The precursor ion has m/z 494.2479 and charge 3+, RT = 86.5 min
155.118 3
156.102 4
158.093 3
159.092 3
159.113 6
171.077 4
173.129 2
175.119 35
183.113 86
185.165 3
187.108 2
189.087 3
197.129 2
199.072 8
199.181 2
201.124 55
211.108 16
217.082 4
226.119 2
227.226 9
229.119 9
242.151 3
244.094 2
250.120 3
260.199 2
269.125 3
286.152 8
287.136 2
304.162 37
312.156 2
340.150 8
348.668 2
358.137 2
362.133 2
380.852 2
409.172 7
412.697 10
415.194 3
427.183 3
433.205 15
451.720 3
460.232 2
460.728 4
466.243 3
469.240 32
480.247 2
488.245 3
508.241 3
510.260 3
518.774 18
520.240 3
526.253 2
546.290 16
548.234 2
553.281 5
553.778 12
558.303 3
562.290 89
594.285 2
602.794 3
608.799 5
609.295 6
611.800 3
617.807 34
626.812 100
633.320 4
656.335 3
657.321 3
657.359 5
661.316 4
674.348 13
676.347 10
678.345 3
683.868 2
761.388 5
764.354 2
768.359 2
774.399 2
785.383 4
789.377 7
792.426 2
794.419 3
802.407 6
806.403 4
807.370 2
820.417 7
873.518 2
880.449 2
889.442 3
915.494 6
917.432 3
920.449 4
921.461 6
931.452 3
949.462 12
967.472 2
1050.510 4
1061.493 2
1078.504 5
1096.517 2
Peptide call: no reliable match

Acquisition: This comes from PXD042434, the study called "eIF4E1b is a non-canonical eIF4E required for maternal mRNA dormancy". The sample is from Danio rerio. Proteins were subjected to digestion with trypsin. Fragmentation mode: HCD.